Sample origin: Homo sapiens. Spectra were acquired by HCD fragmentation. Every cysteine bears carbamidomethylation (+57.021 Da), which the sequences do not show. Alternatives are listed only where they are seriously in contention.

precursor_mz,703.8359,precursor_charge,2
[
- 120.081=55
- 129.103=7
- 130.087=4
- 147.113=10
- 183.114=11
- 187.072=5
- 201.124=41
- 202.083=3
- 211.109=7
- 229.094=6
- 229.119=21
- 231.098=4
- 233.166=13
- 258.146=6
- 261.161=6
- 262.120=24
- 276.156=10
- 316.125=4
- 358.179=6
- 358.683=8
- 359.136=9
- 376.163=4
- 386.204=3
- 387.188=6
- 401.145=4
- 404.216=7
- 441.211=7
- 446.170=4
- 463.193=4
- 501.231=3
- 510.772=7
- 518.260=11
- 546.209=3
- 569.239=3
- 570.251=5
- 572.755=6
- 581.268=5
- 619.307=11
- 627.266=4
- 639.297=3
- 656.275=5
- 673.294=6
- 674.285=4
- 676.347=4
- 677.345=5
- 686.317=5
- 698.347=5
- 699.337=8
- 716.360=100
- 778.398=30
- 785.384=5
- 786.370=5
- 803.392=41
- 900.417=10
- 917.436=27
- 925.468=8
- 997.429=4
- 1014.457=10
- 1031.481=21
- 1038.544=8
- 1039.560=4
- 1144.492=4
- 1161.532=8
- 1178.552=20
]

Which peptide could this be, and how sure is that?
EVFNNSPTNQEK
Conf.: near certain

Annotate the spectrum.
- y6, 716.360
- Imm-F, 120.081
- a2, 201.124
- y7, 803.392
- y8, 917.436
- FN internal, 262.120
- y9, 1031.481
- b2, 229.119
- y10, 1178.552
- y4, 518.260
- y5, 619.307
- y1, 147.113
- y2, 276.156
- y9-NH3, 1014.457
- y8-NH3, 900.417
- y6-NH3, 699.337
- y6²⁺, 358.683
- y1-H2O, 129.103
- b2-H2O, 211.109
- y3, 404.216
- PTNQ internal, 441.211
- y3-NH3, 387.188
- NN internal, 229.094
- y2-H2O, 258.146
- b6-H2O, 673.294
- b3-H2O, 358.179
- y10-NH3²⁺, 581.268
- y6-H2O, 698.347
- y7-NH3, 786.370
- y7-H2O, 785.384
- PTNQE internal, 570.251
- FNN internal, 376.163
- FNNS internal, 463.193
- NNS internal, 316.125
- b6-NH3, 674.285
- y1-NH3, 130.087
- y3-H2O, 386.204
- y4-NH3, 501.231
- NS internal, 202.083

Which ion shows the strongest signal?
Identity of m/z 716.360: y6 - the last 6 residues (PTNQEK), charge 1+.

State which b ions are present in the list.
b2.

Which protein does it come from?
Probable methyltransferase-like protein 25 (METTL25, Q8N6Q8), residues 260 to 271.